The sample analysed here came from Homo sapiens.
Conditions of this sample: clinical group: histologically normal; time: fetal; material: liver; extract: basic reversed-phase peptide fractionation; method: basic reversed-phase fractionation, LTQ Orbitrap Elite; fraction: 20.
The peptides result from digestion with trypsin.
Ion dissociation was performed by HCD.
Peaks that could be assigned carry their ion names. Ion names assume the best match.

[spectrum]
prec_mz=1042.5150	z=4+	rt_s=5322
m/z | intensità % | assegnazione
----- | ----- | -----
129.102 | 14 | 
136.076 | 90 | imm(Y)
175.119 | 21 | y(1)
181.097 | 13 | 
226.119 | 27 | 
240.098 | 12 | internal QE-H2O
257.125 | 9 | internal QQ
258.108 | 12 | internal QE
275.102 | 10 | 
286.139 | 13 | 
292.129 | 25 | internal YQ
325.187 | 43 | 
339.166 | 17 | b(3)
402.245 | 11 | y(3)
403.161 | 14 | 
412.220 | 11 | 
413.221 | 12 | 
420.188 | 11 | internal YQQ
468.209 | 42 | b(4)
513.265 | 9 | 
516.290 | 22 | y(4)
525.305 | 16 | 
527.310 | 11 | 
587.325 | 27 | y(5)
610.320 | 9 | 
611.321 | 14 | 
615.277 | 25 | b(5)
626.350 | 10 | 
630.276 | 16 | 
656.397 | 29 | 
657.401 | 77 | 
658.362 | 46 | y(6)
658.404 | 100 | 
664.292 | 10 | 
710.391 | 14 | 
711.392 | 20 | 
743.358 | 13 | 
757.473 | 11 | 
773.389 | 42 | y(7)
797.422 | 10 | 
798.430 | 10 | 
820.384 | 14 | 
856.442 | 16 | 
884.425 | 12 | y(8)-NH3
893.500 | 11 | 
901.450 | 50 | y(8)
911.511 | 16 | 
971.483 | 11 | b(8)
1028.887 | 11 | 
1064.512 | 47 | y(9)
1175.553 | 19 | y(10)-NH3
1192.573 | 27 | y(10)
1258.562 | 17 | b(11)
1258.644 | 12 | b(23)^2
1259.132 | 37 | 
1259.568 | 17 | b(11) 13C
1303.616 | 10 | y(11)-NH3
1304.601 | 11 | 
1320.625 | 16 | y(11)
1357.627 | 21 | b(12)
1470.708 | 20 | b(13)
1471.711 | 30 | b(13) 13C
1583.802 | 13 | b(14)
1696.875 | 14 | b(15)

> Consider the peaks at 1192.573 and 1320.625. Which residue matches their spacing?
Here the gap is 128.052, a match for glutamine (Q) with its residue mass of 128.059.

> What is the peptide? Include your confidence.
[Gln->pyro-Glu]-QVQEFLKDGDDVIIIGVFKGESDPAYQQYQDAANNLR
Est. probability: 0.99

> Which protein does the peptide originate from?
Protein disulfide-isomerase A4 (PDIA4, P13667), residues 295 to 331.

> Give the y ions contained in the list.
y1, y3, y4, y5, y6, y7, y8, y9, y10 and y11.

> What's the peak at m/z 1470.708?
Ion: b(13). m/z: 1470.708. Corresponds to the first 13 residues (QVQEFLKDGDDVI), charge 1+.

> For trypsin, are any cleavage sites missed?
2 (after K7 and K19).